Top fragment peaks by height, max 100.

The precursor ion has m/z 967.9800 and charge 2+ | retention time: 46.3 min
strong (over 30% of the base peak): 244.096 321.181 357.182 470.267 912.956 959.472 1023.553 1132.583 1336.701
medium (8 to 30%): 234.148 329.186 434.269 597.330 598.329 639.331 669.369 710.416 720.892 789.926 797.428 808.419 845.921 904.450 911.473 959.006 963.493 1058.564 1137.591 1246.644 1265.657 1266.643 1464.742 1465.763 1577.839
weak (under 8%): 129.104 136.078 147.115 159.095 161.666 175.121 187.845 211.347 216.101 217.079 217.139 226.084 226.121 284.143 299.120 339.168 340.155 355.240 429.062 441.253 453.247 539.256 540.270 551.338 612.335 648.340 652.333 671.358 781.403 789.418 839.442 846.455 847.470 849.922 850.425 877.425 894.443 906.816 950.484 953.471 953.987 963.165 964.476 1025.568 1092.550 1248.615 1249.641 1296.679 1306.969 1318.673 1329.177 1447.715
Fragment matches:
147.115: y(1)+
234.148: y(2)+
321.181: y(3)+
434.269: y(4)+
597.330: y(5)+
710.416: y(6)+
1023.553: y(9)+
1137.591: y(10)+
1265.657: y(11)+
1336.701: y(12)+
1464.742: y(13)+
1577.839: y(14)+
789.418: y(14)++
244.096: b(2)+
357.182: b(3)+
470.267: b(4)+
598.329: b(5)+
669.369: b(6)+
797.428: b(7)+
911.473: b(8)+
129.104: y(1)-H2O+
1248.615: y(11)-NH3+
1318.673: y(12)-H2O+
1447.715: y(13)-NH3+
226.084: b(2)-H2O+
339.168: b(3)-H2O+
340.155: b(3)-NH3+
453.247: b(4)-NH3+
652.333: b(6)-NH3+
894.443: b(8)-NH3+
216.101: a(2)+
329.186: a(3)+
959.006: prec-NH3++
355.240: internal-LLQ
441.253: internal-LQAQ
136.078: imm Y
789.926: y(14)++ M+1
Potential peptides:
* NELLQAQNPSELYLSSK as its M+1 isotope 90%
PTMs: none; Matched intensity: 54%; Source protein: BAG family molecular chaperone regulator 5 (BAG5, Q9UL15); Protein's organism: Homo sapiens; Order not shown by the fragments: N1-E2, P9-E11

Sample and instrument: Origin (species): Homo sapiens. Digestion of the proteins employed trypsin. Fragmentation was done with HCD.